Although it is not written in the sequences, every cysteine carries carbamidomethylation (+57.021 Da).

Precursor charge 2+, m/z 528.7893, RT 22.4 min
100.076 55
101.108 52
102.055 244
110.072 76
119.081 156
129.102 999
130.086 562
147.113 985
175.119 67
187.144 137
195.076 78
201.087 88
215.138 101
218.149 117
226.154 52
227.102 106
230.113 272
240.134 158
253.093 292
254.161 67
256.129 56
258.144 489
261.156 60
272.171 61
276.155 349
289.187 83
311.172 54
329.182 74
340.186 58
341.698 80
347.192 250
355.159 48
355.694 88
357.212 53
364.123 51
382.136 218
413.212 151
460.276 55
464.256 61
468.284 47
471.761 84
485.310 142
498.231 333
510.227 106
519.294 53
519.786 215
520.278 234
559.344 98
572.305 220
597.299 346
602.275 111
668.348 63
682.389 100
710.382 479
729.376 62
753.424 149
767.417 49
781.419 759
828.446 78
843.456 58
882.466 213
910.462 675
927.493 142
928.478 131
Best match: PREDVLAEK (good)
Mods: none
Formula: C45H77N13O16
Theoretical neutral mass: 1055.5611 Da
Precursor mass error: +2.8 ppm
Share of listed intensity explained: 66%
Explained peaks: 101.108: imm(K), 102.055: imm(E), 129.102: y1-18, 130.086: y1-17, 147.113: y1, 201.087: int(AE), 254.161: b2, 258.144: y2-18, 276.155: y2, 329.182: y3-18, 347.192: y3, 355.694: b6^2, 460.276: y4, 498.231: b4, 519.786: precursor-18^2, 520.278: precursor-17^2, 559.344: y5, 597.299: b5, 682.389: a6, 710.382: b6, 753.424: a7, 781.419: b7, 882.466: a8, 910.462: b8

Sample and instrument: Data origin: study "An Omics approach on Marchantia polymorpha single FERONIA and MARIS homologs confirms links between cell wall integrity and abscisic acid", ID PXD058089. The biological source of the sample is Marchantia polymorpha. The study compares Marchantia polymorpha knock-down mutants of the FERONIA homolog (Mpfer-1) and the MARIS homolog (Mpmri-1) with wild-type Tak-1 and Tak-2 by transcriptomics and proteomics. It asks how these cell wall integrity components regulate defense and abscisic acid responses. Digestion enzyme: trypsin. The instrument was Q Exactive Plus, and the fragmentation method was HCD.